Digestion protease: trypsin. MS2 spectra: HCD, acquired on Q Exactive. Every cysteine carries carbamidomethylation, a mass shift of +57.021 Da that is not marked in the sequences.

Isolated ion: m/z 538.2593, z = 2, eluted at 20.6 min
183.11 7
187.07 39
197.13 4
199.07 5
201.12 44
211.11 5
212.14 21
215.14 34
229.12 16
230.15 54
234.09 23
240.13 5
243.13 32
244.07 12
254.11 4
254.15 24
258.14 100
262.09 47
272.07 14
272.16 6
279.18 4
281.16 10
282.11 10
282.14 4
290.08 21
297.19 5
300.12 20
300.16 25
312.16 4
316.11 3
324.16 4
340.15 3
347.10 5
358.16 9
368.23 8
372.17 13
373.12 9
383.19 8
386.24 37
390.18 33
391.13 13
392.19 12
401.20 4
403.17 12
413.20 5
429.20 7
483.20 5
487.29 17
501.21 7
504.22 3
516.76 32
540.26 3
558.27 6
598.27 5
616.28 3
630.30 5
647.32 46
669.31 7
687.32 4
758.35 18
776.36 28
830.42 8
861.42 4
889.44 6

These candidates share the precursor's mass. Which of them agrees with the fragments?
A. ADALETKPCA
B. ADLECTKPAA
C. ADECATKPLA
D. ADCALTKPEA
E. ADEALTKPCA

Result: B, ADLECTKPAA.

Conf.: 0.99
Labelled peaks:
mz,ion
258.14,y3
386.24,y4
487.29,y5
647.32,y6
324.16,y6++
776.36,y7
889.44,y8
187.07,b2
300.16,b3
429.20,b4
240.13,y3-H2O
368.23,y4-H2O
630.30,y6-NH3
758.35,y7-H2O
282.14,b3-H2O
272.16,a3
401.20,a4
297.19,internal KPA
340.15,internal DLE-H2O
358.16,internal DLE
372.17,internal CTK-H2O
373.12,internal ECT-H2O
390.18,internal CTK
391.13,internal ECT
403.17,internal LEC
504.22,internal LECT